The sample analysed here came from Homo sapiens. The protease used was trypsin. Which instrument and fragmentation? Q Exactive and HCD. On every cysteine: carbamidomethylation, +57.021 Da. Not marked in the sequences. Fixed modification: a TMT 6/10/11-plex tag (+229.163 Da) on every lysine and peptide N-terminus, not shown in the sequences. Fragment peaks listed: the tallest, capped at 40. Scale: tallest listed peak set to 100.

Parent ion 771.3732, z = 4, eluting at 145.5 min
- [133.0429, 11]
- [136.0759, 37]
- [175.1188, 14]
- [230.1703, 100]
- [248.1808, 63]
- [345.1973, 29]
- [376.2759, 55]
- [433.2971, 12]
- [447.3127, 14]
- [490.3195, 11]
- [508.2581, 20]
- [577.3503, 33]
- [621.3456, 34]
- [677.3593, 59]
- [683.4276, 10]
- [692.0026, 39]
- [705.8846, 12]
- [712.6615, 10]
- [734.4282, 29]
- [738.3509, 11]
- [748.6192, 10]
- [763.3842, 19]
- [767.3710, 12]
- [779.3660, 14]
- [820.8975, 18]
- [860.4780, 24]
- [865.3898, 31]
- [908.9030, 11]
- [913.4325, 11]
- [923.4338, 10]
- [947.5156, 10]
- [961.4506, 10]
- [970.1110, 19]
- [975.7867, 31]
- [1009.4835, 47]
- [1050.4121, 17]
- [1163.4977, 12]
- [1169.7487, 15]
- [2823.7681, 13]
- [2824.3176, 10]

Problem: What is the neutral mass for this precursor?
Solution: 3081.464 Da; that is (m/z − 1.00728) times 4.

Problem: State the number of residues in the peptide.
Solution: Length: 21 residues.

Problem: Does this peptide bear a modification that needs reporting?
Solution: No, nothing to report.

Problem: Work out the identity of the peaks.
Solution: 376.28 y_1, 490.32 y_2, 577.35 y_3, 860.48 y_5, 947.52 y_6, 677.36 y_9++, 763.38 y_11++, 820.90 y_12++, 692.00 y_15+++, 913.43 y_20+++, 345.20 b_1, 508.26 b_2, 621.35 b_3, 734.43 b_4, 1009.48 b_6, 779.37 b_10++, 865.39 b_12++, 908.90 b_13++, 712.66 b_15+++, 133.04 imm. C(cam), 136.08 imm. Y, 230.17 whole tag

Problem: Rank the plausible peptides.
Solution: DYLLCDYNRDGDSYRSPWSNK
How sure: 0.99
Apparently also in the isolation window: YSEEANNLIEECEQAER, 3+, precursor 771.69. Ions: 175.12 y_1, 738.35 b_4, 923.43 b_6, 1050.41 y_8, 1163.50 y_9